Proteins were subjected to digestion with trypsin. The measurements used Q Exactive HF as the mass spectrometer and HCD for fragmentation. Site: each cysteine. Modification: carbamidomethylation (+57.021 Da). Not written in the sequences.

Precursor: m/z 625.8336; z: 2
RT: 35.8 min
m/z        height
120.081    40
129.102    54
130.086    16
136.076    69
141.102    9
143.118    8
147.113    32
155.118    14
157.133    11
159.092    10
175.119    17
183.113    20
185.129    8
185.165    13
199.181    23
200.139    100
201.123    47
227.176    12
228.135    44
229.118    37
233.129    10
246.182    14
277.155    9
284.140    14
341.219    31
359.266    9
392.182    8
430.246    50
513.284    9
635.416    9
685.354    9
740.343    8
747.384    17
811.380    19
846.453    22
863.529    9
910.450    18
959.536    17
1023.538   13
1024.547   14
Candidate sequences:
* NLLVAYM[Oxidation]PWK: 0.99
Modified residues: oxidation on M7 | Mass error: -0.2 ppm | Intensity explained: 66% | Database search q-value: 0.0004
Interpreted peaks: {"200.139": "a2", "136.076": "Imm-Y", "129.102": "y1-H2O", "430.246": "y3", "228.135": "b2", "147.113": "y1", "341.219": "b3", "199.181": "LL-CO internal", "846.453": "y7-CH4SO", "811.380": "y6", "910.450": "y7", "747.384": "y6-CH4SO", "959.536": "y8-CH4SO", "130.086": "y1-NH3", "284.140": "PW internal", "1024.547": "y8 M+1", "1023.538": "y8", "227.176": "LL internal", "159.092": "Imm-W", "513.284": "y4-CH4SO", "740.343": "y5"}